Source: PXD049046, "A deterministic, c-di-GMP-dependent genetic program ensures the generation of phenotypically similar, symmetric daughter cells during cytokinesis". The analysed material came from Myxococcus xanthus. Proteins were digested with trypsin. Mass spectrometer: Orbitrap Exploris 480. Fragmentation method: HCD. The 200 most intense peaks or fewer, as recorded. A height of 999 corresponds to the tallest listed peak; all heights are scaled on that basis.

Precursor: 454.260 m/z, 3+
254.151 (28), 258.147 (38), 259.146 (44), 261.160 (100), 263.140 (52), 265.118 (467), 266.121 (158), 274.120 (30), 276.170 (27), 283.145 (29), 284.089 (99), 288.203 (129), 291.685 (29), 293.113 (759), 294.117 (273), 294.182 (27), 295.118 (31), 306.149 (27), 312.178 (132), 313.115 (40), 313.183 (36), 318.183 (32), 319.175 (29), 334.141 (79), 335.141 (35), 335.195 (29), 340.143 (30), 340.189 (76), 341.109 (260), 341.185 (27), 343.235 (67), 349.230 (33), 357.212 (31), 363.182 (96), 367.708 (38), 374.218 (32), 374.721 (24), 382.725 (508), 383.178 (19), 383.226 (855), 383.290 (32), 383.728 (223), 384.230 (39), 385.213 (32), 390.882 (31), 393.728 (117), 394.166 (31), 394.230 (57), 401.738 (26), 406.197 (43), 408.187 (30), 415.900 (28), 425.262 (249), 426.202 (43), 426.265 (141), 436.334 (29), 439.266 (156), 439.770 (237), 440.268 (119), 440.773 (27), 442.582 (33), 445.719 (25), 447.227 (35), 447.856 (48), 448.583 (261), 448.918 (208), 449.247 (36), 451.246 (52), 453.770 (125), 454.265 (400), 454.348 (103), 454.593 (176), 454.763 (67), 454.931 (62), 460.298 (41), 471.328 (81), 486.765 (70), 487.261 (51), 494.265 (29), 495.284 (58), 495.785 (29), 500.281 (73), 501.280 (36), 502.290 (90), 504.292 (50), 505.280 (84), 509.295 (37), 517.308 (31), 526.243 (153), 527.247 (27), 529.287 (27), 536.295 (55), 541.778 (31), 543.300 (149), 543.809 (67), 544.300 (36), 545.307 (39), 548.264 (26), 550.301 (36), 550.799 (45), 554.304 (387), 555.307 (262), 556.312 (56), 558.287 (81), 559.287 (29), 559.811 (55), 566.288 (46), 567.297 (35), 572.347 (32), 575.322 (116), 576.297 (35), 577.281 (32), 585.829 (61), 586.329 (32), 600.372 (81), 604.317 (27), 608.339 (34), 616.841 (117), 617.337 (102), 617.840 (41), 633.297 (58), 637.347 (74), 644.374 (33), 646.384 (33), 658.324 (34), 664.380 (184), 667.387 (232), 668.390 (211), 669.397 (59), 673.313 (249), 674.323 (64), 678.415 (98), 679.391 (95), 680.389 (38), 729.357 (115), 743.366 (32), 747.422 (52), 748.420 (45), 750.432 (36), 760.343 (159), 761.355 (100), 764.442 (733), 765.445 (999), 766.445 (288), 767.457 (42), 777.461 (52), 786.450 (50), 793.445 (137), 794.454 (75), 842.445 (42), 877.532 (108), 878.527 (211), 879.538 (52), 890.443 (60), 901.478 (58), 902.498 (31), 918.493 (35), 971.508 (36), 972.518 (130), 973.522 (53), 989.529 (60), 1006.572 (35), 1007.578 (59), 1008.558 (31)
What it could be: {"KFLADWEKVPK": "high, 90%"}
PTMs: none | Calculated monoisotopic mass: 1359.7551 Da | Share of listed intensity explained: 14% | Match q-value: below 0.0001 | Species: Myxococcus xanthus | Observed mass: 1359.758 Da | Order not shown by the fragments: V9-K11
Annotated peaks: 448.583: prec-NH3+++, 448.918: prec-NH3+++ 13C, 543.300: y_9++, 972.518: y_8, 393.728: y_6++, 616.841: y_10++, 575.322: b_5, 617.337: y_10++ 13C, 471.328: y_4, 600.372: y_5, 558.287: b_5-NH3, 486.765: y_8++, 343.235: y_3, 890.443: b_7, 901.478: y_7, 394.230: y_6++ 13C, 973.522: y_8 13C, 451.246: y_7++, 786.450: y_6, 550.799: b_9-NH3++, 259.146: b_2-NH3, 617.840: y_10++ 13C2, 460.298: b_4, 550.301: b_9-H2O++, 385.213: y_6-NH3++, 291.685: y_5-H2O++, 559.287: b_5-NH3 13C, 276.170: b_2, 445.719: b_7++
Apparently also in the isolation window: STYELPLELHR (3+, m/z 453.24): 312.178: y_2, 425.262: y_3, 554.304: y_4, 667.387: y_5, 764.442: y_6, 877.532: y_7, 1006.572: y_8